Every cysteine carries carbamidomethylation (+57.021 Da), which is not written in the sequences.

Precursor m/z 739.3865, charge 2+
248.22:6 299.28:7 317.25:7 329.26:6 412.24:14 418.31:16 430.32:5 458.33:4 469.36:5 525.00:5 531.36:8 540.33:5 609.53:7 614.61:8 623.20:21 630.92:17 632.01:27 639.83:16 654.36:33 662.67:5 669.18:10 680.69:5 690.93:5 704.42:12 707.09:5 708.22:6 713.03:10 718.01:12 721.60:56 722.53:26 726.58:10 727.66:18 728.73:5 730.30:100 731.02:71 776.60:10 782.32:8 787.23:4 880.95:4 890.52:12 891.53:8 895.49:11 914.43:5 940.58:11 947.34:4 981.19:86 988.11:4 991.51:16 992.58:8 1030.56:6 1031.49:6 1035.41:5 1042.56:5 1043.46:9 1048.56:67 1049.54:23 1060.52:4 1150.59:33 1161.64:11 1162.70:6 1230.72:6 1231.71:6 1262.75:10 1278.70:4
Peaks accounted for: 248.22 y2 +TK, 418.31 y4 +GL, 531.36 y5 +L, 776.60 y7 +NM, 890.52 y8 +N, 991.51 y9 +T, 1048.56 y10 +G, 525.00 y10²⁺, 1161.64 y11 +L, 1262.75 y12 +T, 632.01 y12²⁺, 317.25 b3 +TNT, 430.32 b4 +L, 947.34 b9, 1060.52 b10 +L, 1230.72 b12 +GL, 1030.56 y10-H2O, 299.28 b3-H2O, 412.24 b4-H2O, 469.36 b5-H2O, 1042.56 b10-H2O, 1043.46 b10-NH3, 730.30 p-H2O²⁺, 891.53 y8 M+1, 992.58 y9 M+1, 1049.54 y10 M+1, 1162.70 y11 M+1, 1231.71 b12 M+1
Possible identities:
  TNTLGTNNMLGLTK (0.99)
Calculated mass: 1476.7606 Da; Error: -1.5 ppm; Cleavages seen: 9 of 13; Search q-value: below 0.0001; Neutral mass: 1476.758 Da

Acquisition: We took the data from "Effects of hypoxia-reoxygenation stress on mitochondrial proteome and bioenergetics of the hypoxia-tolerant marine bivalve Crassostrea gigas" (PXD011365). The sample originates from Magallana gigas. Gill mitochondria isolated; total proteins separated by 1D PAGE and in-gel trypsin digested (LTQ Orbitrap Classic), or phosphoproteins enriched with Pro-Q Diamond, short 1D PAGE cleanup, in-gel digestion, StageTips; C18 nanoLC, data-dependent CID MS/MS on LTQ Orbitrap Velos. Experimental condition: material: gill mitochondria; extract: phosphoprotein-enriched mitochondrial proteins. Peptides were generated by digestion with trypsin. Fragment m/z values are accurate only to about 0.5.